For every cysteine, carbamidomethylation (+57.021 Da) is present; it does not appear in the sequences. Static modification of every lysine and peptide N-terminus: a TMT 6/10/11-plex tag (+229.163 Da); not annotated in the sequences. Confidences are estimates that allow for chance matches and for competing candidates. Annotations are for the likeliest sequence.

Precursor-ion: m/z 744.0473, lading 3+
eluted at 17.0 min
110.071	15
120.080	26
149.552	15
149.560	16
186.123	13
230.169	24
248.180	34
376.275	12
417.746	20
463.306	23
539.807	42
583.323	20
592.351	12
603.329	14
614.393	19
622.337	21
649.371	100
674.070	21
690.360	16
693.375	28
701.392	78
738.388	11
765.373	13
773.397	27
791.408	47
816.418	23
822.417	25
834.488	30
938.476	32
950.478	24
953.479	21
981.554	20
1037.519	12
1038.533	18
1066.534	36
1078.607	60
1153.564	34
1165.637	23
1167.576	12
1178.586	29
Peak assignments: 701.392 = y6, 1178.586 = b9, 693.375 = b5, 822.417 = b6, 230.169 = whole tag, 950.478 = b7, 816.418 = y7, 622.337 = b4, 953.479 = y8, 110.071 = immonium H, 765.373 = b12^2+, 1167.576 = y10
Candidate: GTAYAEQLDVHDPTQTVR
Probability correct: 99%
Mods: only the fixed ones; Elemental formula: C93[13C]4H153N26[15N]O33; Calculated mass: 2229.1229 Da; Precursor error: -1.3 ppm; Organism: Chaetomium thermophilum; Neutral mass: 2229.120 Da

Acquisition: The sample analysed here came from Thermochaetoides thermophila. Recorded for this sample: strain: CGMCC 3.17990; material: mycelium; medium: CCM medium; time: 3 days growth; temperature: 30, 50 and 55 °C mixed in one TMT set; fraction: 9. Proteins were proteolysed with trypsin. The instrument in this experiment was Q Exactive Plus; ions were fragmented by HCD.